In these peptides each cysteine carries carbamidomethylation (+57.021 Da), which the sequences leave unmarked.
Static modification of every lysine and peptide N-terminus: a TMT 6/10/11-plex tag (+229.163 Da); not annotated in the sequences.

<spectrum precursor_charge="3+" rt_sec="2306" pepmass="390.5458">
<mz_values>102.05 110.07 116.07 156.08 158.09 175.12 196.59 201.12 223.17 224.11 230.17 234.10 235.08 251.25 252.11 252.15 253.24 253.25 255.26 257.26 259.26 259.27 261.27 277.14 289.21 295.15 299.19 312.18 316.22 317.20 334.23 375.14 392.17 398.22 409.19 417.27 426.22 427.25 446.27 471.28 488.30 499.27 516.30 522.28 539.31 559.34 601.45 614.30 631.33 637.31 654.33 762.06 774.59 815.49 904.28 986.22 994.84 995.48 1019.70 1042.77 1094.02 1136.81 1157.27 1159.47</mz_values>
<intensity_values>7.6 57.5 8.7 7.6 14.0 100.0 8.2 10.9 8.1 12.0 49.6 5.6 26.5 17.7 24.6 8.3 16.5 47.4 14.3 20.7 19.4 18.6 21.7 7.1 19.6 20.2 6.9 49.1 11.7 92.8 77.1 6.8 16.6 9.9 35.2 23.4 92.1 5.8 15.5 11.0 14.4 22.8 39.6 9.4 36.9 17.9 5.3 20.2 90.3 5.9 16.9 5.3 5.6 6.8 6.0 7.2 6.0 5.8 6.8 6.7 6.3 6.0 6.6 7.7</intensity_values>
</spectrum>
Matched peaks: 175.12 -> y1+; 312.18 -> y2+; 426.22 -> y3+; 539.31 -> y4+; 654.33 -> y5+; 317.20 -> b1+; 516.30 -> b3+; 631.33 -> b4+; 158.09 -> y1-NH3+; 295.15 -> y2-NH3+; 409.19 -> y3-NH3+; 522.28 -> y4-NH3+; 637.31 -> y5-NH3+; 427.25 -> b2-H2O+; 499.27 -> b3-NH3+; 614.30 -> b4-NH3+; 289.21 -> a1+; 417.27 -> a2+; 488.30 -> a3+; 224.11 -> int(NH-CO); 252.11 -> int(NH); 110.07 -> immonium H; 230.17 -> intact tag
Top candidate: SQADINHR
Match confidence: 0.99
Other contenders: none
Calculated mass: 1168.6152 Da
Mass error: +0.3 ppm
Explained intensity: 61%
Bonds covered: 6 of 7
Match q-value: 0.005
Neutral mass: 1168.616 Da
Order taken from the database: Q2-A3

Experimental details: Material from Mytilus galloprovincialis was analysed. Sample conditions: material: oocytes; multiplexed conditions: seawater control, DMSO 1.5 M, ethylene glycol 1.5 M, each cryoprotectant with flash freezing or monitored slow freezing; fraction: 1. The digesting enzyme was trypsin. For these measurements the instrument was LTQ Orbitrap Elite.